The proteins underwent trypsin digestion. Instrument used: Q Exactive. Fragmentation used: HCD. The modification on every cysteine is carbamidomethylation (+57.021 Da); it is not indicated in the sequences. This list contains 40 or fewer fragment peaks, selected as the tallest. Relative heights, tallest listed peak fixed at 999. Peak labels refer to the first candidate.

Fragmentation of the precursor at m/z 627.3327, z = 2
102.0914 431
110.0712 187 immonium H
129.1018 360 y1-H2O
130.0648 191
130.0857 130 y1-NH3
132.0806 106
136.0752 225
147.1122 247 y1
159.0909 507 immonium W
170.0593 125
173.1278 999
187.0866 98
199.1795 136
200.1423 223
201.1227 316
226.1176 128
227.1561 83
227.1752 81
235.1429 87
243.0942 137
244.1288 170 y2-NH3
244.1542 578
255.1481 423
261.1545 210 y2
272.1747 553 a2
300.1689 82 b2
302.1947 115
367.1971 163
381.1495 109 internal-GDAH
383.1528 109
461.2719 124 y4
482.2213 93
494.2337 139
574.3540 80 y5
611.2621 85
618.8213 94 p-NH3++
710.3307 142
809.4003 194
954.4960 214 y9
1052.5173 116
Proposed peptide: WLGDAHITVNK
Match probability: 99%
Modifications: none
Formula: C57H88N16O16
Monoisotopic mass: 1252.6564 Da
Precursor error: -4.4 ppm
Intensity explained: 36%
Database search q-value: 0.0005
Measured neutral mass: 1252.651 Da
Order not shown by the fragments: W1-L2, G3-H6, T8-V9